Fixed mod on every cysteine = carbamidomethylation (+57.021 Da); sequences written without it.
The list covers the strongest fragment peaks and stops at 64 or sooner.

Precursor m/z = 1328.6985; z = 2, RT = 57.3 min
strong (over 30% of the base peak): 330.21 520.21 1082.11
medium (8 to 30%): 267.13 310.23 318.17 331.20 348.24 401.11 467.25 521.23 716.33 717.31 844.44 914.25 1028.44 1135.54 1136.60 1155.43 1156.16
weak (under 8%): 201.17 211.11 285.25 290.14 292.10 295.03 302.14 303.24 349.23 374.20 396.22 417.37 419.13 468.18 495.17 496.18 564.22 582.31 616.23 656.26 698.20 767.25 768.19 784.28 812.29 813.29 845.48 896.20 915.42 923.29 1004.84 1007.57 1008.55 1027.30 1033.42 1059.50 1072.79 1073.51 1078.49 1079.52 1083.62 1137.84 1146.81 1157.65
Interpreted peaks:
310.23 y2 +YK
520.21 y4 +PI
716.33 y6 +PV
844.44 y7 +K
1007.57 y8 +Y
1078.49 y9 +A
1135.54 y10 +G
1155.43 y20^2
201.17 b2 +VT
348.24 b3 +F
495.17 b4 +F
812.29 b7 +PGY
292.10 y2-H2O
330.21 b3-H2O
467.25 a4
564.22 a5
784.28 a7
521.23 y4 iso1
717.31 y6 iso1
845.48 y7 iso1
Peptide: VTFFPGYTYGQFIGAYKPVPIYK [0.99]
Chemical formula: C134H186N26O31
Calculated mass: 2655.3777 Da
Explained intensity: 50%
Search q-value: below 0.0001
From protein: Type II restriction enzyme BsuMI component YdiS (ydiS, O34885)

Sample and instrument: The analysed material came from Bacillus subtilis subsp. subtilis NCIB 3610 = ATCC 6051 = DSM 10. Conditions of this sample: strain: NCIB 3610; material: pellicle biofilm cells; time: 28 h. The proteins had been digested by trypsin. Dissociation method: HCD. MS2 resolution: low (0.5 m/z tolerance).